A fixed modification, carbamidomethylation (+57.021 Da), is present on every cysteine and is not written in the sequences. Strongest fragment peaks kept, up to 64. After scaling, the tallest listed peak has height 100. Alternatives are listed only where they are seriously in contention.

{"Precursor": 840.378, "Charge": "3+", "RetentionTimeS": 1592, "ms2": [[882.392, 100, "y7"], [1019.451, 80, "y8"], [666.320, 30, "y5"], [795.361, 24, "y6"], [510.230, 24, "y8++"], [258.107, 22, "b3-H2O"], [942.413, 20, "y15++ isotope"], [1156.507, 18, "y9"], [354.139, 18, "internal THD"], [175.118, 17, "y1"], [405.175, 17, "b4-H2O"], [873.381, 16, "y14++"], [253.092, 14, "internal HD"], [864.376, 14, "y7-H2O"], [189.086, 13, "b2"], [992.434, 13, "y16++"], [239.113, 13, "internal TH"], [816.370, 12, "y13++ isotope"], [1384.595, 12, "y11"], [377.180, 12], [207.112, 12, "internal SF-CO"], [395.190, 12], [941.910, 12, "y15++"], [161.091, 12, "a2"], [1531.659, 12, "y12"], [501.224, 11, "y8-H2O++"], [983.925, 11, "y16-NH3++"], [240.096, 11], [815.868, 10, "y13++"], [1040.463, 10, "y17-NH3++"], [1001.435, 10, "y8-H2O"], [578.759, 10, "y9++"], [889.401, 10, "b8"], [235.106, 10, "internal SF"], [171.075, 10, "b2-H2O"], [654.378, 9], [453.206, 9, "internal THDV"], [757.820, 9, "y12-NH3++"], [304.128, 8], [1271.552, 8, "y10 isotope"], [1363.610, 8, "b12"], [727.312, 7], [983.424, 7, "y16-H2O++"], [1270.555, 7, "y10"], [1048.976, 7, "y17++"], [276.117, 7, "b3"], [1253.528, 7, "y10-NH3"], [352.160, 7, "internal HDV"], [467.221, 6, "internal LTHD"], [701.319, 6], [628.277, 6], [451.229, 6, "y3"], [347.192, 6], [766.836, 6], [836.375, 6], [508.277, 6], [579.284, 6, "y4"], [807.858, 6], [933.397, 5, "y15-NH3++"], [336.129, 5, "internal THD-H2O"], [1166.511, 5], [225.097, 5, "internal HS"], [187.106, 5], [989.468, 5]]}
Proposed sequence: TSSFLTHDVFNNHHSESQLM(diox)R
Confidence: 0.85
Intensity explained: 86% | Bond coverage: 18 of 20 | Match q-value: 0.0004 | Residues the ladder does not order: T1-S2, L19-M20

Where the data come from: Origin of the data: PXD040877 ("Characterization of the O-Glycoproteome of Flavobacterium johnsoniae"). The biological material was derived from Flavobacterium johnsoniae UW101. The enzyme used for digestion was trypsin. The spectra were recorded on Orbitrap Fusion Lumos.